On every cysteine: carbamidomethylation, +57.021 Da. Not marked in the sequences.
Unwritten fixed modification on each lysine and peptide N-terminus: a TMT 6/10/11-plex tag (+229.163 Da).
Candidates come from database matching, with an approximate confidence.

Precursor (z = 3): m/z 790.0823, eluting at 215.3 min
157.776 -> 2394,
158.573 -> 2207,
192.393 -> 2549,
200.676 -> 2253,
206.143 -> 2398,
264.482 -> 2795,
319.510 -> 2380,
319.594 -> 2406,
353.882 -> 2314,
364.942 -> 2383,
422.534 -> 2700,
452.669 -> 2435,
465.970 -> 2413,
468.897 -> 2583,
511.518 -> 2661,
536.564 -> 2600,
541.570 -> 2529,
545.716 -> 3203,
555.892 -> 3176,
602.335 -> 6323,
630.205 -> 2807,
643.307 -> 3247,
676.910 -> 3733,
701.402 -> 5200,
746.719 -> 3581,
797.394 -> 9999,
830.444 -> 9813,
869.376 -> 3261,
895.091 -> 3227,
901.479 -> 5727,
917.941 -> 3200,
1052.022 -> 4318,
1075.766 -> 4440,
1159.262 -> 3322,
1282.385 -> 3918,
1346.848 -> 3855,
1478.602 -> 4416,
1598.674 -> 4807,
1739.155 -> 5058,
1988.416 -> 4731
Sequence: DGSIVEAVITELDPNTFYR 0.90
Mods: only the fixed ones
Molecular formula: C103[13C]4H167N24[15N]O35
Intensity explained: 25%
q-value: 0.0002
Protein match: protein-tyrosine-phosphatase (MGAL_10B075682, A0A8B6HHH4)
Organism: Mytilus galloprovincialis
Measured neutral mass: 2367.225 Da
Order not fixed by the main ion series: D1-I4, V8-D13, P14-R19
Fragment assignments: 602.335: b4 | 701.402: b5 | 797.394: y6 | 830.444: b6 | 901.479: b7

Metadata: Organism of origin: Mytilus galloprovincialis. Sample conditions: material: oocytes; multiplexed conditions: seawater control, DMSO 1.5 M, ethylene glycol 1.5 M, each cryoprotectant with flash freezing or monitored slow freezing; fraction: 5. The digest was prepared with trypsin. Mass spectrometer used: LTQ Orbitrap Elite.